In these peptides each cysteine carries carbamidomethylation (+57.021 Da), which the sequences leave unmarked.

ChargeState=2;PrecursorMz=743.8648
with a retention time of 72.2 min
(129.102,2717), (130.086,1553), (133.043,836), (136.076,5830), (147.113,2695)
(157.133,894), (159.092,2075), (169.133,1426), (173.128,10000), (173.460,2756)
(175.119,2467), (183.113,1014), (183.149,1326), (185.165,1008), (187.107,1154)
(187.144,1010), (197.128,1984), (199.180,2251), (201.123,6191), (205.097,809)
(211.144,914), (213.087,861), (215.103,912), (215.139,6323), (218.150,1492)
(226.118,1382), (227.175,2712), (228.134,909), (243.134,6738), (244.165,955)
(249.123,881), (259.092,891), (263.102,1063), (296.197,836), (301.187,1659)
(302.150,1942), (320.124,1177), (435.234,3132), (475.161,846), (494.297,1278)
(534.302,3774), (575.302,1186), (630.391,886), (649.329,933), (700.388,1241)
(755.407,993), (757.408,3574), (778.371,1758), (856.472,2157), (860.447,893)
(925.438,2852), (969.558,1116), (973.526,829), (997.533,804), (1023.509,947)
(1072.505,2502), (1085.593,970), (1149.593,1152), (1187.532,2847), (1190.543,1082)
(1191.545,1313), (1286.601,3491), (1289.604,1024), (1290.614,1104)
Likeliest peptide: TVVDFFEDVPYR (confident)
Mods: none
Formula: C70H99N15O21
Calculated monoisotopic mass: 1485.7140 Da
Precursor mass error: +0.7 ppm
Matched intensity: 37%
Cleavages seen: 9 of 11
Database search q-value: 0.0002
Precursor neutral mass: 1485.715 Da
Residues whose order the peaks leave open: T1-V2, P10-Y11
Fragment annotation:
(129.102,2717) (none), (130.086,1553) (none), (133.043,836) (none), (136.076,5830) (imm Y), (147.113,2695) (none)
(157.133,894) (none), (159.092,2075) (none), (169.133,1426) (none), (173.128,10000) (a2), (173.460,2756) (none)
(175.119,2467) (y1), (183.113,1014) (b2-H2O), (183.149,1326) (none), (185.165,1008) (none), (187.107,1154) (none)
(187.144,1010) (none), (197.128,1984) (none), (199.180,2251) (none), (201.123,6191) (b2), (205.097,809) (none)
(211.144,914) (none), (213.087,861) (none), (215.103,912) (none), (215.139,6323) (none), (218.150,1492) (none)
(226.118,1382) (none), (227.175,2712) (none), (228.134,909) (none), (243.134,6738) (none), (244.165,955) (none)
(249.123,881) (none), (259.092,891) (none), (263.102,1063) (none), (296.197,836) (none), (301.187,1659) (none)
(302.150,1942) (none), (320.124,1177) (none), (435.234,3132) (y3), (475.161,846) (none), (494.297,1278) (none)
(534.302,3774) (y4), (575.302,1186) (none), (630.391,886) (none), (649.329,933) (y5), (700.388,1241) (none)
(755.407,993) (none), (757.408,3574) (none), (778.371,1758) (y6), (856.472,2157) (none), (860.447,893) (none)
(925.438,2852) (y7), (969.558,1116) (none), (973.526,829) (none), (997.533,804) (none), (1023.509,947) (none)
(1072.505,2502) (y8), (1085.593,970) (none), (1149.593,1152) (none), (1187.532,2847) (y9), (1190.543,1082) (none)
(1191.545,1313) (none), (1286.601,3491) (y10), (1289.604,1024) (none), (1290.614,1104) (none)

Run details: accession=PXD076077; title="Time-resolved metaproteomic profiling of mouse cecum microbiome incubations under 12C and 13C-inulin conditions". Mouse cecal microbial communities were incubated anaerobically in diluted medium with inulin, either unlabeled or uniformly 13C-labeled, to trace substrate assimilation into proteins by proteomic stable isotope probing. Samples were taken over a 24-hour time course (0–24 h) with biological replicates and analysed by label-free metaproteomics. Cecal microbial cells incubated anaerobically at 37 °C in 10-fold diluted Gifu medium with 4 g/l inulin or U-13C-inulin; proteins trypsin-digested; label-free DDA LC-MS/MS on Orbitrap Fusion. Enzyme: trypsin. MS2 spectra: HCD, acquired on Orbitrap Fusion.